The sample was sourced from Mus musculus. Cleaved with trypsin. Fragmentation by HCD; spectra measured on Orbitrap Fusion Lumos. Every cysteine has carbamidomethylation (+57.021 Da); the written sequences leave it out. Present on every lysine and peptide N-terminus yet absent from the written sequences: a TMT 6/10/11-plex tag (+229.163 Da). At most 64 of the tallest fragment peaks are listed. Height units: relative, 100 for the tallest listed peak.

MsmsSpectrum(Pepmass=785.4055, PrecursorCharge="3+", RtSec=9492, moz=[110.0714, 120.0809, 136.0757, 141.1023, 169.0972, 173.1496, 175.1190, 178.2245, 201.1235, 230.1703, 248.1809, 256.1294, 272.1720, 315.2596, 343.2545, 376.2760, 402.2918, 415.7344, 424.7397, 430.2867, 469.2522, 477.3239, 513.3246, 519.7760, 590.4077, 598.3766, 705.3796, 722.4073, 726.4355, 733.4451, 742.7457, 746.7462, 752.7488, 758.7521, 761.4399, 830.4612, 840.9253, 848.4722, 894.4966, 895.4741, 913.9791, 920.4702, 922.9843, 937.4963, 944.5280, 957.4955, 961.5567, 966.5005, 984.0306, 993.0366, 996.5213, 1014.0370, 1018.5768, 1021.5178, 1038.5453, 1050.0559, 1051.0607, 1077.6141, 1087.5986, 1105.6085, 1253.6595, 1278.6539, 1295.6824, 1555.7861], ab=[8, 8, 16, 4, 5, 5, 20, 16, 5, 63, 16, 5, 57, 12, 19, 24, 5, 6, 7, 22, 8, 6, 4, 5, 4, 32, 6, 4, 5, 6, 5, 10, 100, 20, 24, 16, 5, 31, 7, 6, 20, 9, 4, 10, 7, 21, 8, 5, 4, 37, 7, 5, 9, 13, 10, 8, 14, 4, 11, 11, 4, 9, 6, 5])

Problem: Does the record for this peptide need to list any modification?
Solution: Yes, namely phosphorylation on S18.

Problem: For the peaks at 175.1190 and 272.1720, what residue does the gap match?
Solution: gap=97.0530; residue=proline (P); residue mass=97.0528

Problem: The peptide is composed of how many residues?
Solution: 20 residues long.

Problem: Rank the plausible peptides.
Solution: LSPAYSLGSLTGASPRQS(ph)PR
Probability correct: 98%

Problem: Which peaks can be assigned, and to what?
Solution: 752.7488 (precursor-98^3) | 230.1703 (cleaved tag) | 272.1720 (y2) | 993.0366 (b18-98^2) | 598.3766 (b4) | 848.4722 (b6) | 761.4399 (b5) | 430.2867 (b2) | 957.4955 (y19-98^2) | 175.1190 (y1) | 913.9791 (y18-98^2) | 343.2545 (b1) | 136.0757 (Y immonium) | 830.4612 (b6-18) | 315.2596 (a1) | 1105.6085 (b9) | 1087.5986 (b9-18) | 937.4963 (y9-98) | 1038.5453 (y10-98) | 1018.5768 (b8) | 469.2522 (y4-98) | 961.5567 (b7) | 894.4966 (b16^2) | 1295.6824 (y13-98) | 733.4451 (a5) | 519.7760 (y10-98^2) | 201.1235 (int(SL)) | 169.0972 (int(PA)) | 402.2918 (a2) | 256.1294 (int(SPA)) | 722.4073 (y6-98) | 141.1023 (int(PA-28)) | 1077.6141 (a9)

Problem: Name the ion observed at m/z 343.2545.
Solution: mz=343.2545; ion=b1; description=the first residue (L), charge 1+

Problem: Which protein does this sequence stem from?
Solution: Pleckstrin homology-like domain family B member 1 (Phldb1, Q6PDH0), residues 540 to 559.